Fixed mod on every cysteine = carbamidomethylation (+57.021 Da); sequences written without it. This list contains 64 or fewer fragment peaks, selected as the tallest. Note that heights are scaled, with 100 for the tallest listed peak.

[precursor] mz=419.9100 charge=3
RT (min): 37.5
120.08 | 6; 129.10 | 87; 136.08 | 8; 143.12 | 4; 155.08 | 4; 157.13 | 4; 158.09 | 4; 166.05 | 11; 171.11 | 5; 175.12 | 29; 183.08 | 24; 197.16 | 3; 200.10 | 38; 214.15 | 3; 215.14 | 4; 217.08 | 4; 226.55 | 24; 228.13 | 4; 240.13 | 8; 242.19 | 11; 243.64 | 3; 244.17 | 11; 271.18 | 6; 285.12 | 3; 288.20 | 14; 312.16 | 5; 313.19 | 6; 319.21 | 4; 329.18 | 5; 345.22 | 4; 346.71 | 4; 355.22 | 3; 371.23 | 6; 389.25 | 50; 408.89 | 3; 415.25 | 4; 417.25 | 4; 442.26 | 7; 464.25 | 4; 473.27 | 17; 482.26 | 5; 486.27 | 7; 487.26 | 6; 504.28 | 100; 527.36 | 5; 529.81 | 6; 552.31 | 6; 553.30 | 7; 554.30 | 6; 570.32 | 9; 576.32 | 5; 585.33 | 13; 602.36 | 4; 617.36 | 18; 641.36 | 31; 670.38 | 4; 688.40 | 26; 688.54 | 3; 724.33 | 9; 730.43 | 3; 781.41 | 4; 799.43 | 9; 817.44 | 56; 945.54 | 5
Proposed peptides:
* AQLKEAIDTIR (99%)
Modified residues: none
Molecular formula: C54H96N16O18
Monoisotopic mass: 1256.7089 Da
Mass error: -0.5 ppm
Intensity explained: 66%
Bonds covered: 9 of 10
Protein's organism: Fervidobacterium pennivorans
Fragment annotation: 158.09 is y1-NH3; 175.12 is y1; 183.08 is b2-NH3; 200.10 is b2; 215.14 is internal TI; 217.08 is internal DT; 242.19 is internal LK; 243.64 is y4-H2O++; 271.18 is y2-NH3; 288.20 is y2; 313.19 is b3; 329.18 is internal KEA; 371.23 is internal LKE; 389.25 is y3; 442.26 is internal LKEA; 473.27 is y8++; 486.27 is y4-H2O; 504.28 is y4; 529.81 is y9++; 552.31 is b5-H2O; 553.30 is b5-NH3; 570.32 is b5; 585.33 is y10-NH3++; 617.36 is y5; 641.36 is b6; 688.40 is y6; 799.43 is y7-H2O; 817.44 is y7; 945.54 is y8

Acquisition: Material from Fervidobacterium pennivorans DSM 9078 was analysed. Conditions of this sample: strain: DSM 9078; genome: CP003260. The protein sample was treated with trypsin for digestion. Mass spectrometer used: Orbitrap Exploris 480.